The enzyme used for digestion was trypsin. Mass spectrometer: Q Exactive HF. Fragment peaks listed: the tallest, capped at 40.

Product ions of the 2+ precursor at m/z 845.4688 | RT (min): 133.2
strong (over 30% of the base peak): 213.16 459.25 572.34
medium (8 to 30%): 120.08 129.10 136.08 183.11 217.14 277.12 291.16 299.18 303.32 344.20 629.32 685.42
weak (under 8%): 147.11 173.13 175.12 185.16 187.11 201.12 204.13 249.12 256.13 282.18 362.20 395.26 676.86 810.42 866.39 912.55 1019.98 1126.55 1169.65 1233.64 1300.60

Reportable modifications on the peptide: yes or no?
Yes, this peptide has oxidation on M7.

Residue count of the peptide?
A total of 16 residues.

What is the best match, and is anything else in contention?
VLMLSSM(ox)NILLPASGK, probability 99%

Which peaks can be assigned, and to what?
[(459.25, "y5"), (213.16, "b2"), (572.34, "y6"), (685.42, "y7"), (291.16, "y3"), (129.10, "y1-H2O"), (183.11, "LS-H2O internal"), (344.20, "b3"), (204.13, "y2"), (185.16, "a2"), (1233.64, "y12"), (147.11, "y1"), (256.13, "PAS internal"), (201.12, "LS internal"), (395.26, "LLPA internal"), (1169.65, "y12-CH4SO"), (282.18, "LPA internal"), (362.20, "y4"), (173.13, "LS-CO internal"), (912.55, "y9"), (187.11, "y2-NH3")]

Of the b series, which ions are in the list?
b2 and b3.

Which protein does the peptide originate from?
DNA-directed RNA polymerase subunit beta' (rpoC, B9L7J7, Nautilia profundicola), residues 486 to 501.